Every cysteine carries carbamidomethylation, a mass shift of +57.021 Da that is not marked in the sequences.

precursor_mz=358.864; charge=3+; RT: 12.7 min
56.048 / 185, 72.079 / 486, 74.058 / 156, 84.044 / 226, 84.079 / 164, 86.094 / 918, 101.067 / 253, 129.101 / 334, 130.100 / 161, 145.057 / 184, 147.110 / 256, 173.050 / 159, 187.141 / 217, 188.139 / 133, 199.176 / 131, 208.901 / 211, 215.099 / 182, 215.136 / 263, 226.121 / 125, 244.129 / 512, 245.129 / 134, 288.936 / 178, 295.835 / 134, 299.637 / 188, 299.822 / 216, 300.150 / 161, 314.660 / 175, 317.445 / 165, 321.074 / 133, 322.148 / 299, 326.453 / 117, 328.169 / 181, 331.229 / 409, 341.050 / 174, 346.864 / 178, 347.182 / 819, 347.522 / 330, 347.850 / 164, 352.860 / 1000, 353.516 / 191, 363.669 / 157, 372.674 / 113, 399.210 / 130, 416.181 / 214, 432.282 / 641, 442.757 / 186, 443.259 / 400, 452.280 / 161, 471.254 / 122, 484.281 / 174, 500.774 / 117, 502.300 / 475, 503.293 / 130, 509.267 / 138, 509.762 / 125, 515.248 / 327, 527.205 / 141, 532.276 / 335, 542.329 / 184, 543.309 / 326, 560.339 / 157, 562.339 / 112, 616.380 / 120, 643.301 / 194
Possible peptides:
1. GDKDVQTAIK (probable, 90%)
Formula: C45H79N13O17
Matched intensity: 41%
Backbone bonds with an ion: 4 of 9
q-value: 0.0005
Protein match: Tryptophan synthase (L484_017799, W9RBZ6)
Position in protein: 457-466
Measured neutral mass: 1073.570 Da
Peak labels: y3 +AIK at 331.229 | y4 +T at 432.282 | y5 +Q at 560.339 | b4 at 416.181 | b5 +V at 515.248 | b6 +Q at 643.301 | b7^2+ +T at 372.674 | y1-H2O at 129.101 | y5-H2O at 542.329 | y5-NH3 at 543.309 | y8-H2O^2+ at 442.757 | y8-NH3^2+ at 443.259 | y9-NH3^2+ at 500.774 | b7-H2O^2+ at 363.669 | p-H2O^3+ at 352.860 | int(KDVQ) at 471.254 | immonium V at 72.079 | immonium Q-NH3 at 84.044 | immonium L/I at 86.094

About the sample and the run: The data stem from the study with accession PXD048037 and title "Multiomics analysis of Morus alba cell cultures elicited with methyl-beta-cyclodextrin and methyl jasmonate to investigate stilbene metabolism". Organism(s): Morus alba. Recorded for this sample: material: suspension culture cells; extract: total protein, phenol extraction, tryptic digest; treatment: control (unelicited); time: 24 h. The digesting enzyme was trypsin. Run on 6550 iFunnel Q-TOF LC/MS, fragmented with CID.